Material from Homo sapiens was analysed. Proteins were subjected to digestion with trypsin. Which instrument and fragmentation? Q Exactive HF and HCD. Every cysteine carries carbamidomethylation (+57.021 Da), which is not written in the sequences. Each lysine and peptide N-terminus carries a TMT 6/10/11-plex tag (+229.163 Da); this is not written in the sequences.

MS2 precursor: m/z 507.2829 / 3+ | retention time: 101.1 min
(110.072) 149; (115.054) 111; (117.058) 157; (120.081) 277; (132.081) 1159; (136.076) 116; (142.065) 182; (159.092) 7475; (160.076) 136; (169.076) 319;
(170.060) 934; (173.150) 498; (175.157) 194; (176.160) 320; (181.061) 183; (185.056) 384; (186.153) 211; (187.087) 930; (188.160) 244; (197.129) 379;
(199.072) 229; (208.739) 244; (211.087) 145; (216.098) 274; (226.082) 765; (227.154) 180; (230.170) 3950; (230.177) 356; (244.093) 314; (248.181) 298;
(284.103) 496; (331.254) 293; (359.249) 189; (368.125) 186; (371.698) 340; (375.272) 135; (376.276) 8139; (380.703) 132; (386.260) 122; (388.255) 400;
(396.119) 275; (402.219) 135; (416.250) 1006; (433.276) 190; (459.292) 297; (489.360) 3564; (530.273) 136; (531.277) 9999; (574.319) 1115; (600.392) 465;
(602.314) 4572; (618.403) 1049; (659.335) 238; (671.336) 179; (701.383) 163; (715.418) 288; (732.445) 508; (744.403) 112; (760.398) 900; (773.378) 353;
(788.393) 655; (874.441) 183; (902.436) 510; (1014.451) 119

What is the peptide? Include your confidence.
WDAWNELK
Confidence: secure
Other possibilities: n/a

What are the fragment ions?
- 159.092: immonium W
- 216.098: internal NE-CO
- 226.082: internal NE-H2O
- 230.170: tag ion
- 244.093: internal NE
- 359.249: y1-NH3
- 376.276: y1
- 388.255: a1
- 416.250: b1
- 489.360: y2
- 531.277: b2
- 574.319: a3
- 600.392: y3-H2O
- 602.314: b3
- 618.403: y3
- 715.418: y4-NH3
- 732.445: y4
- 760.398: a4
- 788.393: b4
- 874.441: a5
- 902.436: b5
- 1014.451: b6-NH3